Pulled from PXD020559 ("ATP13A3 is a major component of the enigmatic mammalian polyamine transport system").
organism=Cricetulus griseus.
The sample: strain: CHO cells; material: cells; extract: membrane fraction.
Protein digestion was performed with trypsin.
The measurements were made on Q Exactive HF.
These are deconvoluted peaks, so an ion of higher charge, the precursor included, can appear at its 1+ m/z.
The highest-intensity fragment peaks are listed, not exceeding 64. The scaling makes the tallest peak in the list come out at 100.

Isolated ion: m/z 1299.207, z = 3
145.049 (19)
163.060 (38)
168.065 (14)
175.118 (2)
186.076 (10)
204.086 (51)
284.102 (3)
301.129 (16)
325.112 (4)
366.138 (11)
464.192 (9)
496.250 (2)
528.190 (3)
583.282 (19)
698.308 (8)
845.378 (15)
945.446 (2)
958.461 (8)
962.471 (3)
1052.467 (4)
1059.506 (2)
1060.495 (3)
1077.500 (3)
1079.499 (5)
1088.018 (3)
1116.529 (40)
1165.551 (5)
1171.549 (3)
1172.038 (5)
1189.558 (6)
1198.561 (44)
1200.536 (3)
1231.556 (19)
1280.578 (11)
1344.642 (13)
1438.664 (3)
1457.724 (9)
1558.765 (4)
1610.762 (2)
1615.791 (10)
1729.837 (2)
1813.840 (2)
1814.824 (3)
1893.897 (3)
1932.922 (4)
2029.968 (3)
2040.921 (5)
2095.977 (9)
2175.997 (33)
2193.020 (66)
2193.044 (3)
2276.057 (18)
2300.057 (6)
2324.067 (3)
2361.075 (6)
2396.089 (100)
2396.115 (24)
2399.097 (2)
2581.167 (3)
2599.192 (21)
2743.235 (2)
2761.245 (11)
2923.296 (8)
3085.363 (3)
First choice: YHYN(+1702.58)GTLLDGTLFDSSYAR
Chance of being right: 0.90
Mods: an N-glycan of composition HexNAc2Hex8 on N4; Chemical formula: C163H247N27O82; Matched intensity: 58%; Organism: Cricetulus griseus; Precursor neutral mass: 3894.599 Da
Fragment assignments:
145.049 (19) = none
163.060 (38) = none
168.065 (14) = ox HexNAc-2H2O
175.118 (2) = y1
186.076 (10) = ox HexNAc-H2O
204.086 (51) = ox HexNAc
284.102 (3) = none
301.129 (16) = b2
325.112 (4) = none
366.138 (11) = ox HexHexNAc
464.192 (9) = b3
496.250 (2) = y4
528.190 (3) = ox Hex2HexNAc
583.282 (19) = y5
698.308 (8) = y6
845.378 (15) = y7
945.446 (2) = b8-NH3
958.461 (8) = y8
962.471 (3) = b8
1052.467 (4) = none
1059.506 (2) = y9
1060.495 (3) = none
1077.500 (3) = b9
1079.499 (5) = none
1088.018 (3) = none
1116.529 (40) = y10
1165.551 (5) = none
1171.549 (3) = none
1172.038 (5) = none
1189.558 (6) = none
1198.561 (44) = Y1 2+
1200.536 (3) = none
1231.556 (19) = y11
1280.578 (11) = none
1344.642 (13) = y12
1438.664 (3) = none
1457.724 (9) = y13
1558.765 (4) = y14
1610.762 (2) = none
1615.791 (10) = y15
1729.837 (2) = y16
1813.840 (2) = none
1814.824 (3) = none
1893.897 (3) = none
1932.922 (4) = none
2029.968 (3) = y18
2040.921 (5) = none
2095.977 (9) = none
2175.997 (33) = none
2193.020 (66) = Y0
2193.044 (3) = none
2276.057 (18) = none
2300.057 (6) = none
2324.067 (3) = none
2361.075 (6) = none
2396.089 (100) = none
2396.115 (24) = Y1
2399.097 (2) = none
2581.167 (3) = none
2599.192 (21) = Y2
2743.235 (2) = none
2761.245 (11) = Y3
2923.296 (8) = Y4
3085.363 (3) = none